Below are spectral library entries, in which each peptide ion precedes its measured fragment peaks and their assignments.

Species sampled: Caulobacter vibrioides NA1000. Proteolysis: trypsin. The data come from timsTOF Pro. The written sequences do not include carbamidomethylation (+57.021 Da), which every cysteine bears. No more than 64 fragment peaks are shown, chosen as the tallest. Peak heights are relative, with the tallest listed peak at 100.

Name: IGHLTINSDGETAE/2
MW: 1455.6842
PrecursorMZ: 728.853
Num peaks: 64
219.096 8 y2
288.115 4
320.145 23 y3
320.158 5
421.255 5 b4
447.258 5
475.183 9
476.248 4 b9 2+
504.292 15 b5-H2O
506.202 4
522.300 9 b5
525.755 6
555.278 7
563.259 5
569.280 16 b11 2+
581.769 5
586.202 5
597.789 4
601.789 11
602.286 14
604.218 10
605.800 6
610.777 5
617.378 16 b6-H2O
621.235 7 y6
630.832 6
632.819 11
635.382 15 b6
636.341 9
639.346 9
652.338 6
654.824 12
697.287 11
698.325 7
701.331 5
706.295 12
709.343 12
710.793 5
711.332 8
719.835 11
720.839 14
749.431 22 b7
822.312 5 y8
836.470 16 b8
838.414 4
951.490 16 b9
967.441 5
990.478 4
1008.511 10 b10
1091.538 9
1107.485 9
1119.530 13
1137.552 44 b11
1220.584 100 b12-H2O
1238.602 97 b12
1246.605 8
1273.614 18
1291.623 27 b13-H2O
1303.669 8
1309.643 25 b13
1437.597 15
1438.706 27
1455.615 31
1456.690 55 p
P(correct): 99%